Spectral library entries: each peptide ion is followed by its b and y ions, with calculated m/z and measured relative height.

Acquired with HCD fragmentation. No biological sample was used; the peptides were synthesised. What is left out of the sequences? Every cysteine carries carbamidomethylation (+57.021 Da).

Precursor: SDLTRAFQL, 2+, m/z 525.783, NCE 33
mz = 132.102 intensity = 4099 id = y1
mz = 203.066 intensity = 5400 id = b2
mz = 260.160 intensity = 1100 id = y2
mz = 287.153 intensity = 300 id = b5++
mz = 316.150 intensity = 1000 id = b3
mz = 322.672 intensity = 400 id = b6++
mz = 396.206 intensity = 300 id = b7++
mz = 407.229 intensity = 300 id = y3
mz = 417.198 intensity = 400 id = b4
mz = 460.235 intensity = 200 id = b8++
mz = 573.299 intensity = 2700 id = b5
mz = 634.367 intensity = 2200 id = y5
mz = 644.336 intensity = 4199 id = b6
mz = 735.415 intensity = 8501 id = y6
mz = 791.405 intensity = 10000 id = b7
mz = 848.499 intensity = 7798 id = y7
mz = 919.463 intensity = 5898 id = b8
mz = 963.526 intensity = 1100 id = y8

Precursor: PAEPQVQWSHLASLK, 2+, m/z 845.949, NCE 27
mz = 147.113 intensity = 300 id = y1
mz = 169.097 intensity = 1200 id = b2
mz = 260.197 intensity = 200 id = y2
mz = 298.140 intensity = 3401 id = b3
mz = 347.229 intensity = 1000 id = y3
mz = 418.266 intensity = 700 id = y4
mz = 523.251 intensity = 600 id = b5
mz = 531.350 intensity = 200 id = y5
mz = 622.320 intensity = 1000 id = b6
mz = 648.857 intensity = 300 id = y11++
mz = 668.409 intensity = 500 id = y6
mz = 672.838 intensity = 200 id = b12++
mz = 697.383 intensity = 10000 id = y12++
mz = 716.354 intensity = 300 id = b13++
mz = 750.378 intensity = 800 id = b7
mz = 755.441 intensity = 1000 id = y7
mz = 761.904 intensity = 1600 id = y13++
mz = 772.896 intensity = 800 id = b14++
mz = 797.423 intensity = 600 id = y14++
mz = 941.520 intensity = 1600 id = y8
mz = 1069.579 intensity = 2200 id = y9
mz = 1160.548 intensity = 300 id = b10
mz = 1168.647 intensity = 800 id = y10
mz = 1393.759 intensity = 3101 id = y12

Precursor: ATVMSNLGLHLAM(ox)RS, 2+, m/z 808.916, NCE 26
mz = 173.092 intensity = 800 id = b2
mz = 262.151 intensity = 800 id = y2
mz = 272.160 intensity = 2800 id = b3
mz = 409.186 intensity = 2000 id = y3
mz = 480.223 intensity = 4399 id = y4
mz = 507.282 intensity = 1200 id = y9++
mz = 593.308 intensity = 4399 id = y5
mz = 607.819 intensity = 3601 id = y11++
mz = 673.339 intensity = 7598 id = y12++
mz = 717.360 intensity = 2800 id = b7
mz = 722.874 intensity = 5601 id = y13++
mz = 730.366 intensity = 6001 id = y6
mz = 756.395 intensity = 5200 id = b14++
mz = 773.397 intensity = 2000 id = y14++
mz = 843.451 intensity = 3201 id = y7
mz = 900.472 intensity = 10000 id = y8
mz = 1013.556 intensity = 2800 id = y9
mz = 1024.524 intensity = 2000 id = b10
mz = 1127.599 intensity = 2800 id = y10
mz = 1137.609 intensity = 2800 id = b11
mz = 1208.646 intensity = 1600 id = b12
mz = 1214.631 intensity = 5200 id = y11
mz = 1345.672 intensity = 1600 id = y12

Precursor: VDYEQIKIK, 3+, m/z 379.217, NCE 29
mz = 147.113 intensity = 4500 id = y1
mz = 215.103 intensity = 2100 id = b2
mz = 260.197 intensity = 3601 id = y2
mz = 315.221 intensity = 100 id = y5++
mz = 379.742 intensity = 500 id = y6++
mz = 388.292 intensity = 4900 id = y3
mz = 461.274 intensity = 3000 id = y7++
mz = 501.376 intensity = 3799 id = y4
mz = 518.787 intensity = 2100 id = y8++
mz = 629.434 intensity = 5898 id = y5
mz = 758.477 intensity = 10000 id = y6

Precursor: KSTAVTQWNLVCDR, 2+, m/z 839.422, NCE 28
mz = 175.119 intensity = 3000 id = y1
mz = 216.134 intensity = 1200 id = b2
mz = 290.146 intensity = 900 id = y2
mz = 317.182 intensity = 700 id = b3
mz = 388.219 intensity = 1000 id = b4
mz = 450.177 intensity = 3000 id = y3
mz = 487.287 intensity = 4600 id = b5
mz = 549.245 intensity = 2200 id = y4
mz = 588.335 intensity = 1200 id = b6
mz = 662.329 intensity = 1500 id = y5
mz = 716.394 intensity = 1300 id = b7
mz = 775.375 intensity = 700 id = y13++
mz = 776.372 intensity = 3501 id = y6
mz = 902.473 intensity = 900 id = b8
mz = 962.451 intensity = 5000 id = y7
mz = 1090.510 intensity = 3799 id = y8
mz = 1129.600 intensity = 800 id = b10
mz = 1191.557 intensity = 10000 id = y9
mz = 1228.668 intensity = 800 id = b11
mz = 1290.626 intensity = 3000 id = y10
mz = 1361.663 intensity = 1400 id = y11
mz = 1462.711 intensity = 1000 id = y12

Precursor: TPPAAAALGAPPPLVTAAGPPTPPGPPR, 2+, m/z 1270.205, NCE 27
mz = 199.108 intensity = 100 id = b2
mz = 367.198 intensity = 200 id = b4
mz = 438.235 intensity = 400 id = b5
mz = 509.272 intensity = 600 id = b6
mz = 580.309 intensity = 1200 id = b7
mz = 620.352 intensity = 600 id = y6
mz = 693.393 intensity = 2000 id = b8
mz = 721.399 intensity = 200 id = y7
mz = 750.414 intensity = 1200 id = b9
mz = 811.457 intensity = 300 id = y17++
mz = 821.452 intensity = 10000 id = b10
mz = 859.983 intensity = 3501 id = y18++
mz = 895.502 intensity = 100 id = y19++
mz = 915.505 intensity = 400 id = y9
mz = 918.504 intensity = 600 id = b11
mz = 972.526 intensity = 400 id = y10
mz = 1043.563 intensity = 200 id = y11
mz = 1114.600 intensity = 100 id = y12
mz = 1215.648 intensity = 400 id = y13
mz = 1219.681 intensity = 200 id = y27++
mz = 1524.853 intensity = 200 id = y16
mz = 1621.906 intensity = 700 id = y17
mz = 1718.959 intensity = 8901 id = y18
mz = 1789.996 intensity = 400 id = y19
mz = 1847.017 intensity = 1200 id = y20
mz = 1960.101 intensity = 200 id = y21

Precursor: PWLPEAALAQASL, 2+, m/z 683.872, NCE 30
mz = 132.102 intensity = 2200 id = y1
mz = 219.134 intensity = 7100 id = y2
mz = 284.139 intensity = 7300 id = b2
mz = 290.171 intensity = 1200 id = y3
mz = 397.223 intensity = 5200 id = b3
mz = 418.230 intensity = 900 id = y4
mz = 489.267 intensity = 700 id = y5
mz = 494.276 intensity = 300 id = b4
mz = 602.351 intensity = 400 id = y6
mz = 623.319 intensity = 900 id = b5
mz = 694.356 intensity = 2400 id = b6
mz = 765.393 intensity = 10000 id = b7
mz = 878.477 intensity = 4299 id = b8
mz = 949.514 intensity = 2900 id = b9
mz = 970.520 intensity = 900 id = y10
mz = 1077.573 intensity = 1000 id = b10
mz = 1148.610 intensity = 500 id = b11

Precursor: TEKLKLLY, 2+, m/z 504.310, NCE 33
mz = 182.081 intensity = 10000 id = y1
mz = 231.098 intensity = 3401 id = b2
mz = 295.165 intensity = 2000 id = y2
mz = 357.231 intensity = 900 id = b6++
mz = 359.193 intensity = 600 id = b3
mz = 389.265 intensity = 1700 id = y6++
mz = 408.249 intensity = 200 id = y3
mz = 413.773 intensity = 2000 id = b7++
mz = 453.787 intensity = 400 id = y7++
mz = 472.277 intensity = 2000 id = b4
mz = 536.344 intensity = 1500 id = y4
mz = 600.372 intensity = 1100 id = b5
mz = 649.428 intensity = 2000 id = y5
mz = 713.456 intensity = 3000 id = b6
mz = 777.523 intensity = 4199 id = y6
mz = 826.540 intensity = 1500 id = b7
mz = 906.566 intensity = 400 id = y7

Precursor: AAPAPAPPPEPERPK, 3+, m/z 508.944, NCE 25
mz = 143.081 intensity = 899 id = b2
mz = 240.134 intensity = 1123 id = b3
mz = 311.171 intensity = 1011 id = b4
mz = 313.685 intensity = 2246 id = y5++
mz = 426.732 intensity = 337 id = y7++
mz = 475.259 intensity = 786 id = y8++
mz = 479.261 intensity = 337 id = b6
mz = 523.785 intensity = 10000 id = y9++
mz = 559.304 intensity = 449 id = y10++
mz = 607.830 intensity = 8535 id = y11++
mz = 626.362 intensity = 2921 id = y5
mz = 643.349 intensity = 1123 id = y12++
mz = 691.875 intensity = 2471 id = y13++
mz = 755.405 intensity = 337 id = y6
mz = 852.457 intensity = 1236 id = y7
mz = 949.510 intensity = 337 id = y8
mz = 1046.563 intensity = 337 id = y9

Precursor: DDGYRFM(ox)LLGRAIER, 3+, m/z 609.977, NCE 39
mz = 175.119 intensity = 10000 id = y1
mz = 231.061 intensity = 2029 id = b2
mz = 288.083 intensity = 1305 id = b3
mz = 304.162 intensity = 870 id = y2
mz = 322.696 intensity = 290 id = y5++
mz = 351.206 intensity = 1014 id = y6++
mz = 377.661 intensity = 145 id = b6++
mz = 407.748 intensity = 724 id = y7++
mz = 417.246 intensity = 1014 id = y3
mz = 464.290 intensity = 1305 id = y8++
mz = 488.283 intensity = 3333 id = y4
mz = 537.808 intensity = 145 id = y9++
mz = 607.247 intensity = 724 id = b5
mz = 689.393 intensity = 580 id = y11++
mz = 754.315 intensity = 580 id = b6
mz = 901.351 intensity = 290 id = b7

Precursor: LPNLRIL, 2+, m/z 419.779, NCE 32
mz = 132.102 intensity = 500 id = y1
mz = 211.144 intensity = 500 id = b2
mz = 245.186 intensity = 200 id = y2
mz = 297.690 intensity = 500 id = b5++
mz = 363.237 intensity = 7798 id = y6++
mz = 401.287 intensity = 700 id = y3
mz = 514.371 intensity = 2400 id = y4
mz = 594.372 intensity = 900 id = b5
mz = 628.414 intensity = 10000 id = y5
mz = 725.467 intensity = 6699 id = y6

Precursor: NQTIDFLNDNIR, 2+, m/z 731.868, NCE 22
mz = 175.119 intensity = 1111 id = y1
mz = 243.109 intensity = 10000 id = b2
mz = 288.203 intensity = 444 id = y2
mz = 344.156 intensity = 3110 id = b3
mz = 402.246 intensity = 889 id = y3
mz = 457.241 intensity = 1111 id = b4
mz = 517.273 intensity = 1333 id = y4
mz = 572.267 intensity = 1333 id = b5
mz = 610.817 intensity = 444 id = y10++
mz = 631.316 intensity = 4666 id = y5
mz = 674.846 intensity = 889 id = y11++
mz = 719.336 intensity = 667 id = b6
mz = 744.400 intensity = 3999 id = y6
mz = 832.420 intensity = 667 id = b7
mz = 891.468 intensity = 3110 id = y7
mz = 1006.495 intensity = 10000 id = y8
mz = 1119.579 intensity = 4443 id = y9
mz = 1220.627 intensity = 7778 id = y10
mz = 1288.617 intensity = 222 id = b11

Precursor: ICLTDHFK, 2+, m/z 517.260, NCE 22
mz = 147.113 intensity = 600 id = y1
mz = 274.122 intensity = 6099 id = b2
mz = 294.181 intensity = 600 id = y2
mz = 380.703 intensity = 100 id = y6++
mz = 387.206 intensity = 800 id = b3
mz = 431.240 intensity = 700 id = y3
mz = 460.718 intensity = 5400 id = y7++
mz = 488.254 intensity = 200 id = b4
mz = 546.267 intensity = 500 id = y4
mz = 603.281 intensity = 300 id = b5
mz = 647.315 intensity = 3101 id = y5
mz = 740.340 intensity = 500 id = b6
mz = 760.399 intensity = 10000 id = y6
mz = 887.408 intensity = 500 id = b7
mz = 920.429 intensity = 3401 id = y7

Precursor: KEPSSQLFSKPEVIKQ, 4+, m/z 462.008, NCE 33
mz = 147.076 intensity = 10000 id = y1
mz = 258.145 intensity = 3703 id = b2
mz = 275.171 intensity = 7776 id = y2
mz = 329.164 intensity = 741 id = b6++
mz = 355.198 intensity = 1482 id = b3
mz = 357.213 intensity = 3703 id = y6++
mz = 359.210 intensity = 1482 id = y9+++
mz = 388.255 intensity = 1851 id = y3
mz = 421.261 intensity = 2222 id = y7++
mz = 442.230 intensity = 4444 id = b4
mz = 464.777 intensity = 4073 id = y8++
mz = 487.324 intensity = 741 id = y4
mz = 529.262 intensity = 3334 id = b5
mz = 538.311 intensity = 9259 id = y9++
mz = 594.853 intensity = 2593 id = y10++
mz = 657.320 intensity = 5185 id = b6
mz = 713.419 intensity = 6297 id = y6
mz = 770.404 intensity = 741 id = b7
mz = 841.514 intensity = 370 id = y7
mz = 928.546 intensity = 1111 id = y8